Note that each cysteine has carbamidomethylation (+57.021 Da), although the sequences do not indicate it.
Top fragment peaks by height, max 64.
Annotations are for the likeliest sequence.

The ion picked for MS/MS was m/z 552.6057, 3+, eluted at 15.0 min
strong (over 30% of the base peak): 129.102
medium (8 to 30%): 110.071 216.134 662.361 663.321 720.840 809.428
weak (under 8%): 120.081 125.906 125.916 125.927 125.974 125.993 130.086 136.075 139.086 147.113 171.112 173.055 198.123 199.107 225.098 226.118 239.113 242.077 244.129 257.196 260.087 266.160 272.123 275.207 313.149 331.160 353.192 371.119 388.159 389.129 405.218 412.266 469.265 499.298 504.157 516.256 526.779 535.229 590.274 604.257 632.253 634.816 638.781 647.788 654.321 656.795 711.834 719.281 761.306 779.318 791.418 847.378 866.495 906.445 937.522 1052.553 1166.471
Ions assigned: immonium H 110.071, immonium F 120.081, y1-H2O+ 129.102, y1-NH3+ 130.086, immonium Y 136.075, y1+ 147.113, int(DG) 173.055, b2-H2O+ 198.123, b2-NH3+ 199.107, b2+ 216.134, int(SH) 225.098, int(DGS-H2O) 242.077, int(KD) 244.129, y2-H2O+ 257.196, int(DGS) 260.087, int(HK) 266.160, y2+ 275.207, b3-H2O+ 313.149, b3+ 331.160, int(SHK) 353.192, int(YSH) 388.159, int(DGSE) 389.129, y6++ 405.218, y3+ 412.266, y7++ 469.265, y4+ 499.298, int(YSHK) 516.256, y8++ 526.779, int(FYSH) 535.229, b6+ 604.257, y10++ 634.816, y11-H2O++ 654.321, y5+ 662.361, y11++ 663.321, y12-H2O++ 711.834, b7+ 719.281, y12++ 720.840, y6-H2O+ 791.418, y6+ 809.428, b8+ 847.378, y7+ 937.522, y8+ 1052.553
Leading candidate: SKDGSEDKFYSHKK
Confidence: 0.99
PTMs: none; Calculated monoisotopic mass: 1654.7951 Da; Precursor error: +0.1 ppm; Intensity explained: 85%; Cleavages seen: 11 of 13; From protein: Phosphatidylinositol 3,4,5-trisphosphate 5-phosphatase 1 (INPP5D, Q92835); Organism: Homo sapiens; Neutral mass: 1654.795 Da; Residues the ladder does not order: S1-K2, S5-E6

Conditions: The sample was prepared from Homo sapiens. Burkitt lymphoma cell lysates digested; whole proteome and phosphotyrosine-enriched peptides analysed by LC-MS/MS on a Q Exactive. Conditions of this sample: strain: Daudi; material: Burkitt lymphoma cells; extract: phosphotyrosine enrichment; method: Q Exactive LC-MS/MS. Protein cleavage by trypsin. The experiment used HCD for fragmentation.